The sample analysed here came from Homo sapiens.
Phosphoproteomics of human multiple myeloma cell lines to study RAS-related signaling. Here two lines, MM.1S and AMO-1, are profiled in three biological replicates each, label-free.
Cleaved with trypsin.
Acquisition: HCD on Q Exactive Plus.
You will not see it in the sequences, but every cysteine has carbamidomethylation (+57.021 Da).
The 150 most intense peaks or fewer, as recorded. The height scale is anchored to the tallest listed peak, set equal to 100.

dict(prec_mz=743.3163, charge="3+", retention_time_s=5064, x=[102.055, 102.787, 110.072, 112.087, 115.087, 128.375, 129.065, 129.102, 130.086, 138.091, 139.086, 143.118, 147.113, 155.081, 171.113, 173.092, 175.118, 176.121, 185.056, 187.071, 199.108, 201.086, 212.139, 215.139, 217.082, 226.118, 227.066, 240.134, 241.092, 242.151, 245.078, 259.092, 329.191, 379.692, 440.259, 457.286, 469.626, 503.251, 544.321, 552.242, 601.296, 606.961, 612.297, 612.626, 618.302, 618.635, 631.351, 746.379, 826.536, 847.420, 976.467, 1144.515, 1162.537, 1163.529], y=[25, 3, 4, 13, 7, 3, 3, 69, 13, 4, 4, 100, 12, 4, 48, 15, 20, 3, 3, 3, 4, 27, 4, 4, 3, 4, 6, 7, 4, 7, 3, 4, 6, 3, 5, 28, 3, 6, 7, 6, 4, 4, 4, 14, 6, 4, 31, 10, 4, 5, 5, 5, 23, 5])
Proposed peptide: AVAEEDNGS[+79.9663]IGEETDSSPGRK (confidence 0.99)
Calculated mass: 2226.9278 Da
Precursor error: -0.3 ppm
Bonds covered: 10 of 20
Protein: Stromal interaction molecule 1 (STIM1, Q13586)
Position in protein: 652-672
Species: Homo sapiens
Measured neutral mass: 2226.927 Da
Order taken from the database: A1-V2, E4-I10, G11-E12, P18-R20
Annotation:
  143.118 a2
  129.102 y1-H2O
  171.113 b2
  631.351 y6
  457.286 y4
  201.086 int. AE
  102.055 E immonium
  1162.537 y11
  173.092 int. AE-CO
  130.086 y1-NH3
  112.087 R-NH3 immonium
  147.113 y1
  746.379 y7
  242.151 b3
  544.321 y5
  227.066 int. ED-H2O
  1144.515 y11-H2O
  847.420 y8
  976.467 y9
  440.259 y4-NH3
  155.081 int. PG
  259.092 int. EE
  245.078 int. ED
  187.071 int. GE
  217.082 int. TD